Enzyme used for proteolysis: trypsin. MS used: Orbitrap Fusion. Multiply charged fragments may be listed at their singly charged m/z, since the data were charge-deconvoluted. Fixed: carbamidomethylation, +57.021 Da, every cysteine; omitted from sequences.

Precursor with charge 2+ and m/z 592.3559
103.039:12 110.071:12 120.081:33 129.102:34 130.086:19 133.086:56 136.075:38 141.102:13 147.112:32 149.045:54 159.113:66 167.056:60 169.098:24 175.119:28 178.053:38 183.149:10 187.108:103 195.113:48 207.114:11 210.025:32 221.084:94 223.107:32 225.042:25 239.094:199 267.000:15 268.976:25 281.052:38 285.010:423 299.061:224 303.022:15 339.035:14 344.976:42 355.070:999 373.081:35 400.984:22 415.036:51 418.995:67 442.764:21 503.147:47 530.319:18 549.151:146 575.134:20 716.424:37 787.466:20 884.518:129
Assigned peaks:
175.119	y1
716.424	y6
787.466	y7
884.518	y8
442.764	y8^2+
187.108	b2
169.098	b2-H2O
159.113	a2
Shortlist:
1. SVLPASVLLER	0.90
Molecular formula: C53H94N14O16 | Calculated monoisotopic mass: 1182.6972 Da | Share of listed intensity explained: 12% | Bonds covered: 5 of 10 | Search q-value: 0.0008 | Precursor neutral mass: 1182.697 Da